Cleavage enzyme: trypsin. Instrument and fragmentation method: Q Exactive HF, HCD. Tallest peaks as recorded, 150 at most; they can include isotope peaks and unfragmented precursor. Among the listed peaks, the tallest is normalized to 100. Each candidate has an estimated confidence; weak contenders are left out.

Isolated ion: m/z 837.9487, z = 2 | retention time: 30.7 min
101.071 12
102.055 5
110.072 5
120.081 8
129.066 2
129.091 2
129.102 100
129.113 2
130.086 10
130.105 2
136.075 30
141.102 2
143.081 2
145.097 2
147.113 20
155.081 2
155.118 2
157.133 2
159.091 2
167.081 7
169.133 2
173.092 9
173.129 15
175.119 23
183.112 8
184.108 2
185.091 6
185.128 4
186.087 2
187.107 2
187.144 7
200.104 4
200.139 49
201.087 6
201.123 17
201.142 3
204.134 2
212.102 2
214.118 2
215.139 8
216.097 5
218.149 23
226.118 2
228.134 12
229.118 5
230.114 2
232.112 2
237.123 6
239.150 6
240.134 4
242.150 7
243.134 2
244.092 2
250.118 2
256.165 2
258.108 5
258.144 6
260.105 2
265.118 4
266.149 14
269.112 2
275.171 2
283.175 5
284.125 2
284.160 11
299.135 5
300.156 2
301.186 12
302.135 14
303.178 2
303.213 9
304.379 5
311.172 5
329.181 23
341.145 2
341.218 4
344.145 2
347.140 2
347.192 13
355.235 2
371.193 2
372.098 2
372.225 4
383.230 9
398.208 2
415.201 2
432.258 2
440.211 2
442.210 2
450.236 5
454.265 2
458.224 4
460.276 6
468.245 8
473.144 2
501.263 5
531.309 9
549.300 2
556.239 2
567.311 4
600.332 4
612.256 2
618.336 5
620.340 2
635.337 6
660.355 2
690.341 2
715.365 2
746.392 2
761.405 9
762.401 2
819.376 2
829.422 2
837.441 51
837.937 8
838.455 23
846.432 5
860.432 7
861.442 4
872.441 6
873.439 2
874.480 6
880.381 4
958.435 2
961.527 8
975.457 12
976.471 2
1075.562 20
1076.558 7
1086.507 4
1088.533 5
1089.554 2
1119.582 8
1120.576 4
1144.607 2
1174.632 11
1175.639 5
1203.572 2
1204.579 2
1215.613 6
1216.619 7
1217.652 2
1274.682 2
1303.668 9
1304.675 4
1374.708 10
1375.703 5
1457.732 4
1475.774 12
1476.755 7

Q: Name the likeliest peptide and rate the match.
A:
1. AKTAEVNSLTEAIEAK 99%

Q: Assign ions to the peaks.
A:
* 147.113 = y1
* 218.149 = y2
* 347.192 = y3
* 460.276 = y4
* 531.309 = y5
* 660.355 = y6
* 761.405 = y7
* 874.480 = y8
* 961.527 = y9
* 1075.562 = y10
* 1174.632 = y11
* 1303.668 = y12
* 1374.708 = y13
* 1475.774 = y14
* 200.139 = b2
* 301.186 = b3
* 372.225 = b4
* 501.263 = b5
* 600.332 = b6
* 1215.613 = b12
* 1457.732 = b14
* 129.102 = y1-H2O
* 130.086 = y1-NH3
* 201.123 = y2-NH3
* 329.181 = y3-H2O
* 183.112 = b2-NH3
* 283.175 = b3-H2O
* 284.160 = b3-NH3
* 829.422 = parent-NH3²⁺
* 284.125 = int. TAE-H2O
* 300.156 = int. AEV
* 302.135 = int. TAE
* 102.055 = immonium E
* 130.105 = y1-H2O 13C
* 201.142 = b2 13C
* 1076.558 = y10 13C
* 1175.639 = y11 13C
* 1216.619 = b12 13C
* 1304.675 = y12 13C
* 1375.703 = y13 13C

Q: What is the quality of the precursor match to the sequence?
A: The m/z calculates to 837.9491, so the error is -0.4 ppm.

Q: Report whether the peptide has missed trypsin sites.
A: Cleavage did not occur after K2; the total is 1.

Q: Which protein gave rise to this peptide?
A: Uncharacterized protein (PCOR1329_LOCUS33872, A0ABN9SYR4, Prorocentrum cordatum), residues 272 to 287; number of other genes with the same peptide: 1.